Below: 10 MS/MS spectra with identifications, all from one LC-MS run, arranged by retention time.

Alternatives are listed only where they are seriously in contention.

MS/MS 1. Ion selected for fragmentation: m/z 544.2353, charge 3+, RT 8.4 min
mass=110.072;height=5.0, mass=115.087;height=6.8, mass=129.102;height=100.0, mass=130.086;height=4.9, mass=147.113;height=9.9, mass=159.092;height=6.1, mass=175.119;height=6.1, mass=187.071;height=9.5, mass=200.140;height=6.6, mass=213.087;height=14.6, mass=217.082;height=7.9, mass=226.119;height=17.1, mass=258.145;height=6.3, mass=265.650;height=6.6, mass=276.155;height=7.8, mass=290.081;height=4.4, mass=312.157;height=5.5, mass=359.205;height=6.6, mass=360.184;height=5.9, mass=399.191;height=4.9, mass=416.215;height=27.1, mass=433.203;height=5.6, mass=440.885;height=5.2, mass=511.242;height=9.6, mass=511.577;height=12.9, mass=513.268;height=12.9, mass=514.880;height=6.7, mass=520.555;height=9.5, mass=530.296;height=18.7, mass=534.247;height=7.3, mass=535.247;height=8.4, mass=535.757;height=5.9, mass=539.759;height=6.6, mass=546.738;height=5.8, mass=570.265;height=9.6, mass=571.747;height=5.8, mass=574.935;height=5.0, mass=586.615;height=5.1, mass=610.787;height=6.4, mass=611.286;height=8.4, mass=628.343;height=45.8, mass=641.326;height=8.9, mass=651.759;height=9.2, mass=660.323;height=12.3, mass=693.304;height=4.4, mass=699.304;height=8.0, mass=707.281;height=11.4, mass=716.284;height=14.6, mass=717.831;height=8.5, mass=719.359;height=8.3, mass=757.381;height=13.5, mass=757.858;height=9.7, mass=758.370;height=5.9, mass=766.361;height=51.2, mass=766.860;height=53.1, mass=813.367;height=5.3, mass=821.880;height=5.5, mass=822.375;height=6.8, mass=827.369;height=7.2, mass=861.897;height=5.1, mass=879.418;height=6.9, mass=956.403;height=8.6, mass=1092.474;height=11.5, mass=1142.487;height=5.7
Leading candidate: AKEC[+57.0215]WEQEHEER - 99%
Calculated mass: 1629.6842 Da
Organism: Mus musculus
Explained peaks: Imm-H 110.072 | Imm-W 159.092 | y1 175.119 | b2 200.140 | b3-NH3 312.157 | y3 433.203 | y11³⁺ 520.555 | y4 570.265 | y8²⁺ 571.747 | y9²⁺ 651.759 | y5 699.304 | y10-H2O²⁺ 707.281 | y10²⁺ 716.284 | y6 827.369 | y7 956.403 | y8 1142.487

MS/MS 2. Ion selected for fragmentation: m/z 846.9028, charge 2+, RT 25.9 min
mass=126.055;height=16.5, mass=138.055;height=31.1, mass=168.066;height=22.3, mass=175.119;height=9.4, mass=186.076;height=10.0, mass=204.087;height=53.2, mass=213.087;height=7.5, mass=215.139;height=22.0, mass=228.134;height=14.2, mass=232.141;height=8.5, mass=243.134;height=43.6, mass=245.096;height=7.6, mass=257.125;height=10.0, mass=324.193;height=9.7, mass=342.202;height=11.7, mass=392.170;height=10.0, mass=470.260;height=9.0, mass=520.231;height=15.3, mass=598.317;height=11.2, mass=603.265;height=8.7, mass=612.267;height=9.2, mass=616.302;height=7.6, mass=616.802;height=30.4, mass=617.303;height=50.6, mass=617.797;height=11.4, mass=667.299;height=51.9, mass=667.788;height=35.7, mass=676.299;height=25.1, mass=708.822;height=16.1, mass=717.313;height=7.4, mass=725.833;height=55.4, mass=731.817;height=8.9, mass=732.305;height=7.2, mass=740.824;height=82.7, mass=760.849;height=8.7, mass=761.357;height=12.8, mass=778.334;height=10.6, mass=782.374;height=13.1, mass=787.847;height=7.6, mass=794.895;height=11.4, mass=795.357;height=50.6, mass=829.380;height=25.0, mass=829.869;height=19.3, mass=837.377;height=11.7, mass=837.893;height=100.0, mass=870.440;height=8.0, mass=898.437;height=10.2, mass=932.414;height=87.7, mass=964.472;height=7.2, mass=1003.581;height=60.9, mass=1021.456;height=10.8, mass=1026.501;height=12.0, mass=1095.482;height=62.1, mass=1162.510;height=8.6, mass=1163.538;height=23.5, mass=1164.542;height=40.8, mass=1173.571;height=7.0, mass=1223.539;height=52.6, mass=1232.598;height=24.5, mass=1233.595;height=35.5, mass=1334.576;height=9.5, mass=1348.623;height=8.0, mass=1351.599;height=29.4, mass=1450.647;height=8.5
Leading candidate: ELVQQYHQFQC[+57.0215]GR - 99%
Calculated mass: 1691.7838 Da
Organism: Mus musculus
Explained peaks: y1 175.119 | a2 215.139 | int(VQ) 228.134 | y2 232.141 | b2 243.134 | int(QQ) 257.125 | b3-H2O 324.193 | b3 342.202 | y3 392.170 | b4 470.260 | y4 520.231 | b5 598.317 | y9²⁺ 612.267 | y5 667.299 | y10-NH3²⁺ 667.788 | y10²⁺ 676.299 | y11-NH3²⁺ 717.313 | y11²⁺ 725.833 | y6-NH3 778.334 | y12²⁺ 782.374 | y6 795.357 | p-H2O²⁺ 837.893 | a7 870.440 | b7 898.437 | y7 932.414 | b8 1026.501 | y8 1095.482 | b9 1173.571 | y9 1223.539 | y10-NH3 1334.576 | y10 1351.599 | y11 1450.647

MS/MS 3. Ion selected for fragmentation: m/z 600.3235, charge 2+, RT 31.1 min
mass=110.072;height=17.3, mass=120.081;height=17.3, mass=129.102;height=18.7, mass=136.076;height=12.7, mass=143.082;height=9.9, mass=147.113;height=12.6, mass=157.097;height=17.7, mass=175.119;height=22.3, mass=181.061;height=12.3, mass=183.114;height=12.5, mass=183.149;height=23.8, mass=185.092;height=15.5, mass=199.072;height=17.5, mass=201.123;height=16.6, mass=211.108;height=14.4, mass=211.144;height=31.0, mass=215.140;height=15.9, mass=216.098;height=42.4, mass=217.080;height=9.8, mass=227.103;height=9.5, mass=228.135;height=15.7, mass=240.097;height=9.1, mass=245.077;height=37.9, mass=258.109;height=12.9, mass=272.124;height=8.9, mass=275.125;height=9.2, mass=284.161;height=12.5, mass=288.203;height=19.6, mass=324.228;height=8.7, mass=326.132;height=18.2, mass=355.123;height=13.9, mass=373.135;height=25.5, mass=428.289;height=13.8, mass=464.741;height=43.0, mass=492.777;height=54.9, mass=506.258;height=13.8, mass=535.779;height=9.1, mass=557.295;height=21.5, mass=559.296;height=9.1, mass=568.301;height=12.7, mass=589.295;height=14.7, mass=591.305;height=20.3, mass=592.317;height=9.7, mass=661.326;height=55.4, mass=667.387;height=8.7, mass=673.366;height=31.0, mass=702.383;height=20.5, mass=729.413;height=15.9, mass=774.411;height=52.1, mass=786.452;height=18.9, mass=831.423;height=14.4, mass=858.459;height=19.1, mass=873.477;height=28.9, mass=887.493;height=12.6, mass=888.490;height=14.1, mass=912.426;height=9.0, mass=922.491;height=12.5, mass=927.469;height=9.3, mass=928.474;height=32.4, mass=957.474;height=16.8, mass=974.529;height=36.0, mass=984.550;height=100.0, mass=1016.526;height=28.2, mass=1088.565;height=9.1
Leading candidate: SQPLLGSVQDR - 99%
Calculated mass: 1198.6306 Da
Organism: Mus musculus
Explained peaks: y1 175.119 | b2-NH3 199.072 | b2 216.098 | int(PLL) 324.228 | y9²⁺ 492.777 | y6 661.326 | y7 774.411 | y8 887.493 | y8 isotope 888.490 | y9 984.550

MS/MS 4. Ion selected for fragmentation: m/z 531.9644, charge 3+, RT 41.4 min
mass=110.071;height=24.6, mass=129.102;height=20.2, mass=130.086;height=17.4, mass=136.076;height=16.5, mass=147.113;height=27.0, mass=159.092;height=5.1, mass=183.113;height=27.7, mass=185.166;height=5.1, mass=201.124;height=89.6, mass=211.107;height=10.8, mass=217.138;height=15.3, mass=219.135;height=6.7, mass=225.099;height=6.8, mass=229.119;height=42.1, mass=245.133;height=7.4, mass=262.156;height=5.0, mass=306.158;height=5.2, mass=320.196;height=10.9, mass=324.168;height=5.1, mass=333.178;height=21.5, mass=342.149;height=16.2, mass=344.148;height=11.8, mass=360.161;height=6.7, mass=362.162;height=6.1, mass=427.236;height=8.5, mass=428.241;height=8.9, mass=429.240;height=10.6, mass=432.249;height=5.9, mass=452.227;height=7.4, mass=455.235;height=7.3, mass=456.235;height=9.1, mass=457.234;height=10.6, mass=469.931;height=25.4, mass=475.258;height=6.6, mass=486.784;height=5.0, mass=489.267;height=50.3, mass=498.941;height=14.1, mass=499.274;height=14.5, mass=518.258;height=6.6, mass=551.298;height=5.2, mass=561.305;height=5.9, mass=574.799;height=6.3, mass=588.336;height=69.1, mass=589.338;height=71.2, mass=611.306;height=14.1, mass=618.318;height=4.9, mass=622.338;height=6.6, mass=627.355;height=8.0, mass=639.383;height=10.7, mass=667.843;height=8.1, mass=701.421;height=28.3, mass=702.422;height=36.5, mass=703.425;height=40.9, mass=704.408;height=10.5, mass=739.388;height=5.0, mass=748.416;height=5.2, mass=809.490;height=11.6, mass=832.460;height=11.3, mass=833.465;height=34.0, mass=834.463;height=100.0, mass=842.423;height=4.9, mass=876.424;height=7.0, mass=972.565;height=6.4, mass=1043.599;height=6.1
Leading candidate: VSHQVAYGLHELLK - 99%
Calculated mass: 1592.8675 Da
Organism: Mus musculus
Explained peaks: Imm-H 110.071 | y1-H2O 129.102 | y1-NH3 130.086 | Imm-Y 136.076 | y1 147.113 | b3-H2O 306.158 | y5²⁺ 320.196 | b3 324.168 | b4 452.227 | y12³⁺ 469.931 | y8²⁺ 486.784 | y13³⁺ 498.941 | y13³⁺ isotope 499.274 | b5 551.298 | b11²⁺ 611.306 | b6 622.338 | y11-NH3²⁺ 627.355 | y5 639.383 | b12²⁺ 667.843 | y13-NH3²⁺ 739.388 | y7 809.490 | b8 842.423 | y8 972.565 | y9 1043.599
Another precursor seems to contribute: EVMIVGVGEK (2+), giving b2 229.119 | y3 333.178 | b3 360.161 | y4 432.249 | y5 489.267 | y6 588.336 | y7 701.421 | y8 832.460

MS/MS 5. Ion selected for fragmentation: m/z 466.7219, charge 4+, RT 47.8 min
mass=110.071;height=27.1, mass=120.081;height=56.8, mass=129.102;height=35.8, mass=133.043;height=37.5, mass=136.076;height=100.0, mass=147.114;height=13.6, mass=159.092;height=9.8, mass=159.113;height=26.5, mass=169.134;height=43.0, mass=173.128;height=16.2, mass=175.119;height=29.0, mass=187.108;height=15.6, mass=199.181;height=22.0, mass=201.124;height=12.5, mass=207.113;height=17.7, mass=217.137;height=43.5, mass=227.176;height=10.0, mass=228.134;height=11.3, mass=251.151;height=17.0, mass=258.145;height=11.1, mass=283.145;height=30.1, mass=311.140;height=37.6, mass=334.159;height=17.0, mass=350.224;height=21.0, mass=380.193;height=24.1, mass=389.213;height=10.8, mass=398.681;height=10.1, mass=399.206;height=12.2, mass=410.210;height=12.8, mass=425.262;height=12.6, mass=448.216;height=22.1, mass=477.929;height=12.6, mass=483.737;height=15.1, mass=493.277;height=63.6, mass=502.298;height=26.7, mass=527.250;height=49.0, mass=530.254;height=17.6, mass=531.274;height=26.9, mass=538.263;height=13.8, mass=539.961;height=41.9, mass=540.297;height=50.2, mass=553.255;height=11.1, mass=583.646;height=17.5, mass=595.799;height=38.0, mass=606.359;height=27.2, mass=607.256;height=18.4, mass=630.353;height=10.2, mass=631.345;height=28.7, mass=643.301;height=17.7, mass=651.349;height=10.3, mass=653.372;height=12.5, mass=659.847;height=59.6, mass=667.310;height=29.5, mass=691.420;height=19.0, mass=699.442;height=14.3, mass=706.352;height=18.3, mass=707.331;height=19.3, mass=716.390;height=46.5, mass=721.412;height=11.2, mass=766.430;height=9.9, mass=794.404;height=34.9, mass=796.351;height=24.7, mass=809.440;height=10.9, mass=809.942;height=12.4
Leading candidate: YFVQLC[+57.0215]SAVEHMHSR - 98%
Calculated mass: 1862.8556 Da
Organism: Mus musculus
Explained peaks: Imm-H 110.071 | Imm-F 120.081 | Imm-C(cam) 133.043 | Imm-Y 136.076 | y1 175.119 | int(SAV) 258.145 | a2 283.145 | b2 311.140 | y5²⁺ 334.159 | y6²⁺ 398.681 | y3 399.206 | b3 410.210 | y7²⁺ 448.216 | y8²⁺ 483.737 | y9²⁺ 527.250 | y4 530.254 | b4 538.263 | y10²⁺ 607.256 | b5 651.349 | y5 667.310 | y6 796.351
Another precursor seems to contribute: HLEIIYEINQK (3+), giving y1 147.114 | b2 251.151 | b3 380.193 | y3 389.213 | b4 493.277 | y4 502.298 | b5 606.359 | y5 631.345 | y6 794.404

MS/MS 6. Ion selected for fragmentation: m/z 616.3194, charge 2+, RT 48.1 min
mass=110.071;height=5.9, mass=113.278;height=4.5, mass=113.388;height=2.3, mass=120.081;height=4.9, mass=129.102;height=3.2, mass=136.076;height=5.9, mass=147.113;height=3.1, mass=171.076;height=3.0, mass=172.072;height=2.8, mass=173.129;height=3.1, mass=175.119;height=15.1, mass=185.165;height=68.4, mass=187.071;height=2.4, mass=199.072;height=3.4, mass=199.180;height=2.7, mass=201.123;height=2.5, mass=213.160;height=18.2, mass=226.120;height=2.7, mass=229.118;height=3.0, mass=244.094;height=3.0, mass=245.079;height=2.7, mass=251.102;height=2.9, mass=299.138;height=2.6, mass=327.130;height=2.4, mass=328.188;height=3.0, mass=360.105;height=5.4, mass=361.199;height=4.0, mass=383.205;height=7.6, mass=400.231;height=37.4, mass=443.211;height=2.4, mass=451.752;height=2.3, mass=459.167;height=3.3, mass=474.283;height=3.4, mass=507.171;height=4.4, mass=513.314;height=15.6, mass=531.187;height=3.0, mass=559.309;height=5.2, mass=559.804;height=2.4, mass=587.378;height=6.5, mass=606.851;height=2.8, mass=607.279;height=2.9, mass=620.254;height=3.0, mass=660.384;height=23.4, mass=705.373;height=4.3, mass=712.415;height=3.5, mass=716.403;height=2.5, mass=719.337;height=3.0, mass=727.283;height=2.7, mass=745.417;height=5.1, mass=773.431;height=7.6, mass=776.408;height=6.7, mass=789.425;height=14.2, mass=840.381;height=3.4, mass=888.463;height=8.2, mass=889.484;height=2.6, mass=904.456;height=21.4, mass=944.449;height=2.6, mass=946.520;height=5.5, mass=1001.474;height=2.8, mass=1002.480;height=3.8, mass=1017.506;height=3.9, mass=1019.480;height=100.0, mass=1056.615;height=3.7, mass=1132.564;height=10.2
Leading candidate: VIDDEFLPQR - 99%
Calculated mass: 1230.6245 Da
Organism: Mus musculus
Explained peaks: Imm-F 120.081 | y1 175.119 | a2 185.165 | int(ID-CO) 201.123 | b2 213.160 | int(PQ) 226.120 | int(ID) 229.118 | int(DE) 245.079 | b3 328.188 | int(DDE) 360.105 | y3-NH3 383.205 | y3 400.231 | b4 443.211 | int(DDEF) 507.171 | y4 513.314 | y5 660.384 | y6 789.425 | y7 904.456 | y8-H2O 1001.474 | y8 1019.480 | y9 1132.564
Another precursor seems to contribute: ESEDGELLWR (2+), giving y2 361.199 | y3 474.283 | y6 773.431 | y7 888.463 | y8 1017.506

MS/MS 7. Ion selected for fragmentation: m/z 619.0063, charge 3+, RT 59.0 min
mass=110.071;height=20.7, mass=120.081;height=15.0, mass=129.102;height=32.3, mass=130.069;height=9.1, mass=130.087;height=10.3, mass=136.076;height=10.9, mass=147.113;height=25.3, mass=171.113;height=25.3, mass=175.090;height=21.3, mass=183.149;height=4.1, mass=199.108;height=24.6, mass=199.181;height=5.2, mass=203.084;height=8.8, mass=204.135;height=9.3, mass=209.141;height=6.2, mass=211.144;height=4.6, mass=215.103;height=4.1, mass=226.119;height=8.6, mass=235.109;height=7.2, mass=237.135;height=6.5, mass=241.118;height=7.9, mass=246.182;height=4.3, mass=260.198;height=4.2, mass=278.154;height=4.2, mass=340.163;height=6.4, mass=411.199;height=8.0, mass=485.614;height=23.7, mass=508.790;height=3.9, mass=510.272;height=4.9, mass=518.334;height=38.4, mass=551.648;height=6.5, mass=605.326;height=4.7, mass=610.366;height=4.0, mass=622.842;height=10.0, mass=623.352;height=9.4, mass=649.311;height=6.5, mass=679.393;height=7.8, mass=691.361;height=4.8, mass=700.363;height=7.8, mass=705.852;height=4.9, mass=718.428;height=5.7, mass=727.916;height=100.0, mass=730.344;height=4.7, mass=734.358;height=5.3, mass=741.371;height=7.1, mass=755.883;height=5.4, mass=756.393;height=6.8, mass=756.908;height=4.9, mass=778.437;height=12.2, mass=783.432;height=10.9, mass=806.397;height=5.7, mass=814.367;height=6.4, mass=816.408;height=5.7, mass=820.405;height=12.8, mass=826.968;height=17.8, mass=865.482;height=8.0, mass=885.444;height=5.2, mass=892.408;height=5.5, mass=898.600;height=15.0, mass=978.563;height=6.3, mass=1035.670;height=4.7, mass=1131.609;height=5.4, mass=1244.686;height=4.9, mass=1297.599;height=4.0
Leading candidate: MAPTPLLDTTRPDSLVK - 99%
Calculated mass: 1853.9921 Da
Organism: Mus musculus
Explained peaks: y1-H2O 129.102 | y1-NH3 130.087 | y1 147.113 | a2 175.090 | b2 203.084 | y2 246.182 | y9²⁺ 508.790 | y15³⁺ 551.648 | y11²⁺ 622.842 | y12²⁺ 679.393 | y13²⁺ 727.916 | y14²⁺ 778.437 | y15²⁺ 826.968 | y10 1131.609 | y11 1244.686
Another precursor seems to contribute: TTHAVLLEIIK (2+), giving y2 260.198 | b3 340.163 | b4 411.199 | b6 623.352 | b8 865.482 | y8 898.600 | b9 978.563

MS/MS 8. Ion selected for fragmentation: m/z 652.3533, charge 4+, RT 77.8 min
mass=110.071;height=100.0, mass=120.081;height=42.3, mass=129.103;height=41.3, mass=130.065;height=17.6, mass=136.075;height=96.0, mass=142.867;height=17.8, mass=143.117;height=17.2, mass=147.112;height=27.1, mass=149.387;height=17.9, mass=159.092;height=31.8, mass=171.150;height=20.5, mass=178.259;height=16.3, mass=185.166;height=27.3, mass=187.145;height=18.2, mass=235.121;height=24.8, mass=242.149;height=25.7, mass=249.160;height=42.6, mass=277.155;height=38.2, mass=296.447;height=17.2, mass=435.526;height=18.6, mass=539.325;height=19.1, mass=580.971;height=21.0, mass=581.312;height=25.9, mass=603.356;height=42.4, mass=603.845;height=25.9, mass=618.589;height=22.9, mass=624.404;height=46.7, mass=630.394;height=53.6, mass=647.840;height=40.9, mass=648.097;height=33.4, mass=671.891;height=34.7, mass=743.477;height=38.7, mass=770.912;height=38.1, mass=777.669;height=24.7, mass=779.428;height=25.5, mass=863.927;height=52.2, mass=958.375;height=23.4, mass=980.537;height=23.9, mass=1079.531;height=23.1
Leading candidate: HPELVSSWLQSHPDLHLSLVGVR - 90%
Calculated mass: 2605.3765 Da
Organism: Mus musculus
Explained peaks: Imm-H 110.071 | Imm-W 159.092 | b2 235.121 | int(LQ) 242.149 | y11²⁺ 603.356 | y6 630.394 | p-H2O⁴⁺ 647.840 | p-NH3⁴⁺ 648.097 | y12²⁺ 671.891 | y7 743.477 | y14-NH3²⁺ 770.912 | y14²⁺ 779.428 | b15²⁺ 863.927

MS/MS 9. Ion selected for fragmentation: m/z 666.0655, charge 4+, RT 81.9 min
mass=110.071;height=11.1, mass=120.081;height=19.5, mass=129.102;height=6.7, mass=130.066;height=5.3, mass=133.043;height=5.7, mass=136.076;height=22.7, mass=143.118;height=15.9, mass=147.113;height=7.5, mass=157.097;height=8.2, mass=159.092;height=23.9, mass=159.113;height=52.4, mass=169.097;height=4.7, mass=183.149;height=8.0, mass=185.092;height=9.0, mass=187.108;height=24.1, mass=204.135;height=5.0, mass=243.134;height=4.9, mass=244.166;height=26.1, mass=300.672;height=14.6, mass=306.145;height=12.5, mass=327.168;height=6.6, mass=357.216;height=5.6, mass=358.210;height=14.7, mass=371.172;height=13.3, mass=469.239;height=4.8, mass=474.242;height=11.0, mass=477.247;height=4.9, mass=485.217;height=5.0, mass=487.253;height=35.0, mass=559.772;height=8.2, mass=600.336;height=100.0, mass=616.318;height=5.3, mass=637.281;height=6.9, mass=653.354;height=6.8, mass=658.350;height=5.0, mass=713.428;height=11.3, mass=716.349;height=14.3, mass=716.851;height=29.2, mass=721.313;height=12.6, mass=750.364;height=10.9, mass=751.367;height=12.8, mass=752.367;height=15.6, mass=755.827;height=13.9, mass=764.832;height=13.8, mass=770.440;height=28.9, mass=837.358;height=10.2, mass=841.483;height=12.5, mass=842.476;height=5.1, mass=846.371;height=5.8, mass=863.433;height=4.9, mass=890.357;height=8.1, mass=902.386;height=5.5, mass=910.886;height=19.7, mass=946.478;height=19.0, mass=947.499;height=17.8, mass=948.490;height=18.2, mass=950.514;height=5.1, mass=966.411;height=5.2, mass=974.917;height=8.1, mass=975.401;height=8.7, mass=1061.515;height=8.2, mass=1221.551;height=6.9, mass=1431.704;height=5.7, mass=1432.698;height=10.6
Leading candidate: SPWSMDENLMHISYEAGILENPK - 99%
Calculated mass: 2660.2251 Da
Organism: Mus musculus
Explained peaks: Imm-H 110.071 | y1-H2O 129.102 | Imm-Y 136.076 | y1 147.113 | a2 157.097 | Imm-W 159.092 | b2 185.092 | int(LE) 243.134 | y2 244.166 | y5²⁺ 300.672 | y6²⁺ 357.216 | y3 358.210 | b3 371.172 | y4-H2O 469.239 | y9-NH3²⁺ 477.247 | y4 487.253 | y5 600.336 | y12-H2O²⁺ 658.350 | y6 713.428 | b12²⁺ 721.313 | b13-H2O²⁺ 755.827 | b13²⁺ 764.832 | y7 770.440 | b14-H2O²⁺ 837.358 | y8 841.483 | b14²⁺ 846.371 | b15²⁺ 910.886 | b17-NH3²⁺ 966.411 | b17²⁺ 974.917

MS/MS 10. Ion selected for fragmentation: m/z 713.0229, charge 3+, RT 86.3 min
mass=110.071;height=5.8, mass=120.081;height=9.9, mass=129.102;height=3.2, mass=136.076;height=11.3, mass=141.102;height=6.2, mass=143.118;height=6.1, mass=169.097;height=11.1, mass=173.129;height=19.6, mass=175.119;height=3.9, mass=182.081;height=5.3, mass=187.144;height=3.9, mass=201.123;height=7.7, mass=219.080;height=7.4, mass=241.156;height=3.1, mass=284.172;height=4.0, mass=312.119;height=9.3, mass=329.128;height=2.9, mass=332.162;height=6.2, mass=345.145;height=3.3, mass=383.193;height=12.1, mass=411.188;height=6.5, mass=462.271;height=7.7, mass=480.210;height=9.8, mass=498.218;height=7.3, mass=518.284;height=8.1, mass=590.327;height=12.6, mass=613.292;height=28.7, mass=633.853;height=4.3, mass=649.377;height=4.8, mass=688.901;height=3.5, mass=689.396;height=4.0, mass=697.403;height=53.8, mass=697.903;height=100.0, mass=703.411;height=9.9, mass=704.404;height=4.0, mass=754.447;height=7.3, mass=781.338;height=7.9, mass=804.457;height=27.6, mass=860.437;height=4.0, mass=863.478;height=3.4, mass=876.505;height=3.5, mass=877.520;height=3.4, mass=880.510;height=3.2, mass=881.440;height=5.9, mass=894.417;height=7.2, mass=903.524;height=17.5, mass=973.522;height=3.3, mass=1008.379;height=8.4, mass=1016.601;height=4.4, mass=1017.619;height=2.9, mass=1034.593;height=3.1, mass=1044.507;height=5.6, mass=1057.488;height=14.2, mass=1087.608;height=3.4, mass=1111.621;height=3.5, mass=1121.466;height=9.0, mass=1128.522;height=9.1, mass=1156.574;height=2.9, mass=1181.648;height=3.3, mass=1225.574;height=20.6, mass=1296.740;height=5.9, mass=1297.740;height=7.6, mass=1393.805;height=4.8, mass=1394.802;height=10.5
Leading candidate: VSC[+57.0215]LDTC[+57.0215]GDLLVTLQSLSR - 90%
Calculated mass: 2136.0555 Da
Organism: Mus musculus
Explained peaks: b2-H2O 169.097 | y1 175.119 | b3-H2O 329.128 | y4 462.271 | y5 590.327 | y6 703.411 | y7 804.457 | y8 903.524 | b9 1008.379 | y9 1016.601 | b10 1121.466

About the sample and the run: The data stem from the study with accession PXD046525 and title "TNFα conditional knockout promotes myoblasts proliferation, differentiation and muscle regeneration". The specimen is from Mus musculus. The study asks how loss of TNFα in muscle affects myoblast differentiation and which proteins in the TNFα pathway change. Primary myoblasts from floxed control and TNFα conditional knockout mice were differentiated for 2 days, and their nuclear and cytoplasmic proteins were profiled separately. Sample conditions: material: primary myoblasts; genotype: floxed control (Tnf flox); time: 2 days differentiation; extract: cytoplasmic protein fraction. Proteins were subjected to digestion with trypsin. Tandem mass spectra were obtained on Orbitrap Exploris 480 by means of HCD fragmentation.